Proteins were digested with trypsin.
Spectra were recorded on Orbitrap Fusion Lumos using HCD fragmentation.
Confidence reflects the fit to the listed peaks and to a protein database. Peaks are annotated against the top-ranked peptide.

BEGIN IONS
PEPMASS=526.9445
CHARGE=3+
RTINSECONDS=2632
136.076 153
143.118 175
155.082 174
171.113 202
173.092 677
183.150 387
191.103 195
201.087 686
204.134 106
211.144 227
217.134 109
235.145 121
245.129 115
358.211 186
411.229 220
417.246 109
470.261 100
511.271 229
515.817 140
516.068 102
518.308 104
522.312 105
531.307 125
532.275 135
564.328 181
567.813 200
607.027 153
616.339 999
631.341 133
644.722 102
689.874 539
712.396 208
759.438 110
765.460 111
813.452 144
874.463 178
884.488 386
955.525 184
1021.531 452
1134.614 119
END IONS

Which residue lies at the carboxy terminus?
Lysine, symbol K.

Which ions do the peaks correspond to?
616.339,y11++
201.087,b2
173.092,a2
689.874,y12++
1021.531,y9
183.150,int(PI-CO)
511.271,y9++
211.144,int(PI)
411.229,y11+++
567.813,y10++
358.211,int(FPI)
874.463,y8
532.275,y5
631.341,y6
1134.614,y10
245.129,int(FP)
759.438,y7
417.246,y4
217.134,int(FP-CO)
204.134,y2

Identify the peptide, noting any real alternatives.
AEFPIFDKVDVNGK
P(correct): 99%
Runners-up: none found